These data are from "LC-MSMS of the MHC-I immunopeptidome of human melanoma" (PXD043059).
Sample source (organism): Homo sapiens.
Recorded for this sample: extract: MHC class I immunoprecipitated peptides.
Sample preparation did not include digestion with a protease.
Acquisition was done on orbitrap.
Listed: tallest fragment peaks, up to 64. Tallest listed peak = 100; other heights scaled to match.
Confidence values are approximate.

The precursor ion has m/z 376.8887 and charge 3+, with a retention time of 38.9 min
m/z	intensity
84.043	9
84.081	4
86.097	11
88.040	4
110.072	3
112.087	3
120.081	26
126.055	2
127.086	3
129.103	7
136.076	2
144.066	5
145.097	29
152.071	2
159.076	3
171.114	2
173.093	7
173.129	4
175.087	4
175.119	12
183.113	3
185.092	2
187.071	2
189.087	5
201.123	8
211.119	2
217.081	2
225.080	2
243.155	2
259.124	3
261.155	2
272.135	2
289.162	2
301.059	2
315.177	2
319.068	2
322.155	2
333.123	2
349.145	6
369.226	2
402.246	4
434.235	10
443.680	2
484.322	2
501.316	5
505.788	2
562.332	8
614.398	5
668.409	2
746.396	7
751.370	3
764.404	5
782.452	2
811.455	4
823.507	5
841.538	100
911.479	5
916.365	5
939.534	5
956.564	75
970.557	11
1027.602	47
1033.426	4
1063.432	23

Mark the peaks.
175.119 -> y1, 289.162 -> y2, 402.246 -> y3, 501.316 -> y4, 614.398 -> y5, 841.538 -> y7, 956.564 -> y8, 1027.602 -> y9, 173.093 -> b2, 272.135 -> y2-NH3, 939.534 -> y8-NH3, 505.788 -> y9-NH3²⁺, 145.097 -> a2, 159.076 -> int AD-CO, 187.071 -> int AD, 86.097 -> L/I immonium, 88.040 -> D immonium, 112.087 -> R-NH3 immonium

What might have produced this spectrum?
TADARIVINR (almost certain, 99%)

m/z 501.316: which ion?
The ion at m/z 501.316 is y4, corresponding to the last 4 residues (VINR), charge 1+.

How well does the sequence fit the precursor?
The m/z should be 376.8876 in theory, so the error is +2.8 ppm.

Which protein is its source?
Proteasome subunit alpha type-7 (PSMA7, O14818), residues 77 to 86.

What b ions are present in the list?
b2.